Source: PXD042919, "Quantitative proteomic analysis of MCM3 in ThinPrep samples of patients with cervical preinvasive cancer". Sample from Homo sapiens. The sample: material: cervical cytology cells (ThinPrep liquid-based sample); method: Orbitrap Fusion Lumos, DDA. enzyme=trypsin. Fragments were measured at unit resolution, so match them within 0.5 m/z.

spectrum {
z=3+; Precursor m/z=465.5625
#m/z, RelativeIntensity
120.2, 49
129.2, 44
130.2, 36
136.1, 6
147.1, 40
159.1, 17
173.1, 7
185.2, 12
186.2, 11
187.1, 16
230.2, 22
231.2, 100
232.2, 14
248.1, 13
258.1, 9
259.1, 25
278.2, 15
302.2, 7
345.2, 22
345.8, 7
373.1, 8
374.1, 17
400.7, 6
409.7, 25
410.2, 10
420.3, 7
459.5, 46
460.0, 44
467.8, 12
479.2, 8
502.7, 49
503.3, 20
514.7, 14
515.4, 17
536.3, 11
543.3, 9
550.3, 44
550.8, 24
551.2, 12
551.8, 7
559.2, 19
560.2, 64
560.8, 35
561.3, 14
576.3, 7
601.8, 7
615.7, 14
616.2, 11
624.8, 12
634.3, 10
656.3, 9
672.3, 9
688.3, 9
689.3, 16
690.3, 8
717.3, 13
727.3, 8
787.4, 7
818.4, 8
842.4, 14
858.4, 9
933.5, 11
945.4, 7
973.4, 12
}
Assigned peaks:
y1 +K: 147.1
y2 +M: 278.2
y4 +AA: 420.3
y5 +R: 576.3
y6 +L: 689.3
y7 +E: 818.4
y7++: 409.7
y8 +D: 933.5
y9++ +A: 502.7
y10++ +D: 560.2
y11++ +F: 634.3
y1-H2O: 129.2
y7-H2O++: 400.7
b2-H2O: 258.1
b2-NH3: 259.1
b3-H2O: 373.1
b6-H2O: 688.3
b8-H2O++: 479.2
b9-H2O++: 514.7
b10-H2O++: 550.3
a2: 248.1
b3-NH3 or y10+++: 374.1
parent-H2O+++: 459.5
immonium F: 120.2
y6 isotope: 690.3
Peptide matches:
1) QFDADELRAAMK (99%)
Mods: none
Chemical formula: C59H95N17O20S
Precursor mass error: -0.2 ppm
Intensity explained: 46%
Bonds covered: 10 of 11
Neutral mass: 1393.666 Da
Cleavage: one end was not made by the enzyme